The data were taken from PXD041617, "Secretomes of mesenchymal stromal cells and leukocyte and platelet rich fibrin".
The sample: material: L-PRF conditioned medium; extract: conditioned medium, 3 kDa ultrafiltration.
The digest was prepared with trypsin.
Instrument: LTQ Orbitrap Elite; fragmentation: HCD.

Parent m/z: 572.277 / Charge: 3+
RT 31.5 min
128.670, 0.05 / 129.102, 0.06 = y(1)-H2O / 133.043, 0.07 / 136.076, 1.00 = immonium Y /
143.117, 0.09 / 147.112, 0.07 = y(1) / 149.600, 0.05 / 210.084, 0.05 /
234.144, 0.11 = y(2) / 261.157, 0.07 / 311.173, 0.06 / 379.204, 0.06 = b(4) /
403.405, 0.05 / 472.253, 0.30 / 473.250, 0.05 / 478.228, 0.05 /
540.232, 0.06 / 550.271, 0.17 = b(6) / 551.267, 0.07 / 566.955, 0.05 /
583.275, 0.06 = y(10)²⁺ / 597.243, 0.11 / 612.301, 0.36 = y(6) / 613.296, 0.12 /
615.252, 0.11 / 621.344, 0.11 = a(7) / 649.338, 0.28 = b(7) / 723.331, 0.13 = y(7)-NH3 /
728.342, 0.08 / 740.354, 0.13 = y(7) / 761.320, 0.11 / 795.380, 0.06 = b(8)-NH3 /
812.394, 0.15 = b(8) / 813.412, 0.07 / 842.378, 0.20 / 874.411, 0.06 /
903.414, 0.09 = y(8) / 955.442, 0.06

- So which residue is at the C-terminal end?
  K, lysine.

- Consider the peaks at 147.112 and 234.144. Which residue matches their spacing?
  Peak-to-peak difference 87.032; matches serine (S), residue mass 87.032.

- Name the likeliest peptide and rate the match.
  AGHLNGVYYQGGTYSK, very high, 99%